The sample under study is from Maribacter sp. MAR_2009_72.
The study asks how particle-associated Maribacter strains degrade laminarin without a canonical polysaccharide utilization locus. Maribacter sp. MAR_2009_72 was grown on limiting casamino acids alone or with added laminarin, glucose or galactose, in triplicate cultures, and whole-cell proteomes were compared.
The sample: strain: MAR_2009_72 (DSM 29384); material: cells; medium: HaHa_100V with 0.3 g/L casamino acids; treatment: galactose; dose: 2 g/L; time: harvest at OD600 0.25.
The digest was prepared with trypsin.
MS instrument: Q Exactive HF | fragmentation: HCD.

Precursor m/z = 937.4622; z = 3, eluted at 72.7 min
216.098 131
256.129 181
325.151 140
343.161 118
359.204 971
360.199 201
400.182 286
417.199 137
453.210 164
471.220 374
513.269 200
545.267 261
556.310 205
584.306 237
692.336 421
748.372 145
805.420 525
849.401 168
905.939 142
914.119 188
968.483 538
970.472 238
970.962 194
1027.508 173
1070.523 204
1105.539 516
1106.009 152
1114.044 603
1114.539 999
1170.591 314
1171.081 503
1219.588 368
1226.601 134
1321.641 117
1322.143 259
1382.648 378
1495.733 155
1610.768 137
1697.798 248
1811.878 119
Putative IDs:
1. APSSQISSIELSDLYNHYLFADSPR (confident)
Theoretical neutral mass: 2809.3559 Da; Precursor error: +3.2 ppm; Share of listed intensity explained: 87%; Bond coverage: 19 of 24; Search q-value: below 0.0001; Order not fixed by the main ion series: A1-P2, S8-I9, A21-D22, S23-R25
Marked peaks:
- y19++ isotope, 1114.539
- y3, 359.204
- y19++, 1114.044
- y8, 968.483
- y7, 805.420
- y9, 1105.539
- y6, 692.336
- y11, 1382.648
- b5, 471.220
- y10, 1219.588
- y20++, 1170.591
- internal PSSQ, 400.182
- y5, 545.267
- y23++ isotope, 1322.143
- y14, 1697.798
- y16++, 970.472
- b6, 584.306
- a6, 556.310
- y18++, 1070.523
- internal PSSQI, 513.269
- b3, 256.129
- y14++, 849.401
- b5-H2O, 453.210
- y12, 1495.733
- y12++, 748.372
- y15++, 905.939
- b4-H2O, 325.151
- internal SSIE, 417.199
- y13, 1610.768
- b22++, 1226.601
- internal SQ, 216.098
- b4, 343.161
- y23++, 1321.641